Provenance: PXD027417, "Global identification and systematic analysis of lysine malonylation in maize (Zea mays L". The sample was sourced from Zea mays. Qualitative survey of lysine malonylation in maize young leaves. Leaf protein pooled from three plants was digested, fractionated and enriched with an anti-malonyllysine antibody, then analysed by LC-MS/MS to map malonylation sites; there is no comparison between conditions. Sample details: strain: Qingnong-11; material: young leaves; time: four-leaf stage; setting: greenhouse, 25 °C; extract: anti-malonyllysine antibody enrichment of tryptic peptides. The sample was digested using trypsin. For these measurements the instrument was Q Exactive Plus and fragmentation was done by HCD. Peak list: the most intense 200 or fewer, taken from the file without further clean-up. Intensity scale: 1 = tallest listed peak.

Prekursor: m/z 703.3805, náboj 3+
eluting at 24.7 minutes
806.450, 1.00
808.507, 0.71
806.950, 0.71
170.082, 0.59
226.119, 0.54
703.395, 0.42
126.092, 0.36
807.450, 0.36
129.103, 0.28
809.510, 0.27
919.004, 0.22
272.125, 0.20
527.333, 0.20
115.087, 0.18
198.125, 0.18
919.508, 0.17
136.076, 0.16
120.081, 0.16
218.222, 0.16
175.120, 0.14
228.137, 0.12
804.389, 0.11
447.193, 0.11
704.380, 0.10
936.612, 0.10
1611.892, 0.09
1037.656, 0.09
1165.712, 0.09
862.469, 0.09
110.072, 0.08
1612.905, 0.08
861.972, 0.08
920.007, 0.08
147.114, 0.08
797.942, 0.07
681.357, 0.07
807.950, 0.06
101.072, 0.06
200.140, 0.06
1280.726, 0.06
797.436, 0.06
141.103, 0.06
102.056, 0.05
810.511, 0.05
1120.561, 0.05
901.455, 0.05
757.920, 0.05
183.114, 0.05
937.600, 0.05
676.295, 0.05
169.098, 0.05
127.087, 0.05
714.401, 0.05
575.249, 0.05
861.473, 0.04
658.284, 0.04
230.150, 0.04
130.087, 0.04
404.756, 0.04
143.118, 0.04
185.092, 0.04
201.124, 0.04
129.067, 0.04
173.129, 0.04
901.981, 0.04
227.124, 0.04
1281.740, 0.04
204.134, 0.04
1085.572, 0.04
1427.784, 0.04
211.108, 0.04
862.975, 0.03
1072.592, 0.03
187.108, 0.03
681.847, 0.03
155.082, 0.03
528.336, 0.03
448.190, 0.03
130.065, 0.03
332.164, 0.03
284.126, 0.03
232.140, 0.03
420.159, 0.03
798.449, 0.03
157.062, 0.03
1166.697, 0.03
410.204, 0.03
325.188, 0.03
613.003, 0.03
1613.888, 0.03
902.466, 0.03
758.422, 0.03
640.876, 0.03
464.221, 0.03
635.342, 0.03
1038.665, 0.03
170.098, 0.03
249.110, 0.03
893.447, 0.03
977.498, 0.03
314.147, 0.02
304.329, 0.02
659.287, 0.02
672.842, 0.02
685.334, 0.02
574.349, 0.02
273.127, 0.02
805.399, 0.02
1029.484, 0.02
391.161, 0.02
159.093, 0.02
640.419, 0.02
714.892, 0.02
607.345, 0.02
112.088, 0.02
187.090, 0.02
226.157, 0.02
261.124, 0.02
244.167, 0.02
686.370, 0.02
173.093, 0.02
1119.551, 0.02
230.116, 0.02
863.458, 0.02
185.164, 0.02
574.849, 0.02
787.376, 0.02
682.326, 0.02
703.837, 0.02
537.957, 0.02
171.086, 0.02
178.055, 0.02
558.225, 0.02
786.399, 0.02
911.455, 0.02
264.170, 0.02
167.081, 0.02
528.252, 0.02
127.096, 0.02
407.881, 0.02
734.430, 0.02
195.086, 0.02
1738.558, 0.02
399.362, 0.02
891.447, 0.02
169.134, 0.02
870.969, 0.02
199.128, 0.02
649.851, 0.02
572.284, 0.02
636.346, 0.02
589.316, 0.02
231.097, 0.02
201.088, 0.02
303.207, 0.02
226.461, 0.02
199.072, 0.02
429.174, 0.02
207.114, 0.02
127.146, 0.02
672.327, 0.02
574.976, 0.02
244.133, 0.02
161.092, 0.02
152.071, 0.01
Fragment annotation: 175.120 y1 +R | 527.333 y5 | 264.170 y5++ | 640.419 y6 +L | 808.507 y8 +PA | 404.756 y8++ | 936.612 y9 +K | 1037.656 y10 +T | 1165.712 y11 +Q | 1280.726 y12 +D | 640.876 y12++ | 1427.784 y13 +F | 714.401 y13++ | 757.920 y14++ +S | 1611.892 y15 +P | 806.450 y15++ | 919.004 y17++ +PQ | 613.003 y17+++ | 272.125 b2 +GK(mal) | 185.092 b3++ +P | 574.349 y11-H2O++ | 797.436 y15-H2O++ | 797.942 y15-NH3++ | 861.473 y16-H2O++ | 861.972 y16-NH3++ | 332.164 b6-H2O++ | 244.133 a2 | 141.103 int. PA-CO | 169.098 int. PA | 198.125 int. PQ-CO | 226.119 int. PQ | 226.157 int. KP | 230.116 int. QT | 230.150 int. TK | 391.161 int. FDQ | 410.204 int. PQPS | 447.193 int. PSFD | 575.249 int. PSFDQ | 676.295 int. PSFDQT | 101.072 Q immonium | 112.088 R-NH3 immonium | 120.081 F immonium | 199.128 int. PQ-CO M+1 | 227.124 int. PQ M+1 | 273.127 b2 M+1 | 448.190 int. PSFD M+1 | 528.336 y5 M+1 | 574.849 y11-H2O++ M+1 | 714.892 y13++ M+1 | 758.422 y14++ M+1 | 798.449 y15-NH3++ M+1 | 806.950 y15++ M+1 | 807.450 y15++ M+2 | 807.950 y15++ M+3 | 809.510 y8 M+1 | 810.511 y8 M+2 | 862.469 y16-NH3++ M+1 | 862.975 y16-NH3++ M+2 | 919.508 y17++ M+1 | 920.007 y17++ M+2 | 937.600 y9 M+1 | 1038.665 y10 M+1 | 1166.697 y11 M+1 | 1281.740 y12 M+1 | 1612.905 y15 M+1 | 1613.888 y15 M+2
Sequence: GK(mal)PQPSFDQTKPALPALAR (prob. 99%)
Modifications: malonylation on K2; Formula: C94H150N26O29; Monoisotopic mass: 2107.1062 Da; Mass error: +6.4 ppm; Share of listed intensity explained: 59%; Backbone bonds with an ion: 13 of 18; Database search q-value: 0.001; Observed mass: 2107.120 Da